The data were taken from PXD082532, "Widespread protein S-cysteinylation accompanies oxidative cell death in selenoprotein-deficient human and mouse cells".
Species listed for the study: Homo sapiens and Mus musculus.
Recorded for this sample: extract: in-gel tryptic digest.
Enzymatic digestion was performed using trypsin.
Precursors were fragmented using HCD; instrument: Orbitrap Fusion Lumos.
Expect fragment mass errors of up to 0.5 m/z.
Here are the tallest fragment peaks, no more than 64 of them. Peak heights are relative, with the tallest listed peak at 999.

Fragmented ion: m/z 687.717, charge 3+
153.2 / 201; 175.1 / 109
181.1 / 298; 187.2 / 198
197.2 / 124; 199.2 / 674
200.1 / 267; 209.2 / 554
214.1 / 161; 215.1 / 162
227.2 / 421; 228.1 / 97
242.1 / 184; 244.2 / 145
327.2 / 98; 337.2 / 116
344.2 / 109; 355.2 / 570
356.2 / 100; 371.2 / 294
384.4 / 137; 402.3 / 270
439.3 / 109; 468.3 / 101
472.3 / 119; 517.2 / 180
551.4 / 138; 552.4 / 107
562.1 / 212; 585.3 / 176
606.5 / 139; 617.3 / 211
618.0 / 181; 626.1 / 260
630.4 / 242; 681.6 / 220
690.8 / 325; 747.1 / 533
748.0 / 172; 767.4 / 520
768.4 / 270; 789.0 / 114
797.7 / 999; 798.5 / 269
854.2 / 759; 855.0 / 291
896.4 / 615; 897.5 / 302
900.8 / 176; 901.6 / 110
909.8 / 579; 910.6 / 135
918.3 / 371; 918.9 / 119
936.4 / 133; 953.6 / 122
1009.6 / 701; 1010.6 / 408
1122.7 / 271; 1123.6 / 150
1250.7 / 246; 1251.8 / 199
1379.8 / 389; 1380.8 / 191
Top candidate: (+42.01)-LAQLTLEQILEHLDNLR
Confidence: leaning
Neutral mass: 2060.129 Da
Marked peaks: 175.1 [y1], 199.2 [a2], 209.2 [b2-H2O], 227.2 [b2], 327.2 [a3], 337.2 [b3-H2O or y8^3+], 355.2 [b3], 356.2 [b3 iso1], 402.3 [y3], 468.3 [b4], 517.2 [y4], 551.4 [b5-H2O], 562.1 [y9^2+], 626.1 [y10^2+], 630.4 [y5], 690.8 [y11^2+], 747.1 [y12^2+], 767.4 [y6], 768.4 [y6 iso1], 797.7 [y13^2+], 854.2 [y14^2+], 896.4 [y7], 897.5 [y7 iso1], 918.3 [y15^2+], 953.6 [y16^2+], 1009.6 [y8], 1010.6 [y8 iso1], 1122.7 [y9], 1123.6 [y9 iso1], 1250.7 [y10], 1251.8 [y10 iso1], 1379.8 [y11], 1380.8 [y11 iso1]